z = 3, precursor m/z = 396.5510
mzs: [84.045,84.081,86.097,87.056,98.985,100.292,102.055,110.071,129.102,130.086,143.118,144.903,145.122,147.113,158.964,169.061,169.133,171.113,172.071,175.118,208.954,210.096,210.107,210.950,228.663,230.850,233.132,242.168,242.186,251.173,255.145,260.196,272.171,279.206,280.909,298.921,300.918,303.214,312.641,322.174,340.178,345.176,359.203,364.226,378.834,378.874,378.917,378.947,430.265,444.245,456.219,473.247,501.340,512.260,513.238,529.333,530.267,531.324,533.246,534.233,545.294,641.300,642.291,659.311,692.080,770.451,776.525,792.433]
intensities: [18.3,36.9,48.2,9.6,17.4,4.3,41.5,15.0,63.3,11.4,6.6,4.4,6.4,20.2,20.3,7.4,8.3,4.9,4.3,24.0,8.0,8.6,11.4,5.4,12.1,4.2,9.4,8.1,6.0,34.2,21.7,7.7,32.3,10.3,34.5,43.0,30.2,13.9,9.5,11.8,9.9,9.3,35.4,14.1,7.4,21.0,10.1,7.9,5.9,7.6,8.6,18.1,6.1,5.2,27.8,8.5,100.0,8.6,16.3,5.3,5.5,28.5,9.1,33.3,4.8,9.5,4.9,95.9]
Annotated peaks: y_1 = 175.118, y_2 = 272.171, y_3 = 359.203, y_4 = 473.247, y_5 = 530.267, y_6 = 659.311, b_2 = 242.186, b_4 = 430.265, b_5 = 529.333, y_2-NH3 = 255.145, y_4-NH3 = 456.219, y_5-H2O = 512.260, y_5-NH3 = 513.238, y_6-H2O = 641.300, a_5 = 501.340, Imm-E-H2O = 84.045, Imm-K-NH3 = 84.081, Imm-L/I = 86.097, Imm-N = 87.056, Imm-E = 102.055
Top hit: LKTSVEGNSPR
How sure: 98%
PTMs: none
Monoisotopic mass: 1186.6306 Da
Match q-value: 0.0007
Source protein: Uncharacterized protein (NVIE_014250, A0A060HK41)
Position in protein: 104-114

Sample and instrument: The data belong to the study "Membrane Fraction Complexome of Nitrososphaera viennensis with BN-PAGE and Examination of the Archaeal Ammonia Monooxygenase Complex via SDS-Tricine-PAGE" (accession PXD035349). Source organism: Nitrososphaera viennensis EN76. Experimental condition: strain: EN76; material: membrane fraction; medium: freshwater medium with ammonium chloride and pyruvate; setting: continuous bioreactor culture; extract: n-dodecyl-beta-D-maltoside solubilised membrane proteins, gel bands. enzyme=trypsin. The instrument used was Q Exactive HF. These are deconvoluted peaks, so an ion of higher charge, the precursor included, can appear at its 1+ m/z.